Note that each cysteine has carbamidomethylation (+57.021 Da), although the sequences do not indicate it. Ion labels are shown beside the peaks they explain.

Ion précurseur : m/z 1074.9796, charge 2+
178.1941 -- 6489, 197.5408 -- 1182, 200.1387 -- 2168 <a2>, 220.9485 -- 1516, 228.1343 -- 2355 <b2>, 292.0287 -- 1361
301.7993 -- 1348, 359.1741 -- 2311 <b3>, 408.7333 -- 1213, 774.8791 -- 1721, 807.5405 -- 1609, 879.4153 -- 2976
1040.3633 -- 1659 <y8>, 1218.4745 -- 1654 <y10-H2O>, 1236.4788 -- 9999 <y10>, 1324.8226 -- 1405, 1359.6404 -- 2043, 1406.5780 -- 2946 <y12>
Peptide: NLMAEALGIPVTDHTYEDC (0.90)
Precursor mass error: -2.7 ppm | Backbone bonds with an ion: 5 of 18 | Protein match: Lysophosphatidylcholine acyltransferase 2 (LPCAT2, Q7L5N7) | Residues: 308-326 | Taxon: Homo sapiens | Precursor neutral mass: 2147.945 Da | Specificity: one end was not made by the enzyme | Stretches of unproven order: N1-L2, A4-L7, G8-I9, P10-V11, T12-C19

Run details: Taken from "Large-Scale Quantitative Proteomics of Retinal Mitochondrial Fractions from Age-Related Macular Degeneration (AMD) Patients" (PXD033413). The sample was sourced from Homo sapiens. Conditions of this sample: material: retinal pigment epithelium, organelle-enriched fraction; clinical group: early AMD (Minnesota Grading System stage 2). Protein cleavage by trypsin. The mass spectrometer was Orbitrap Fusion Lumos.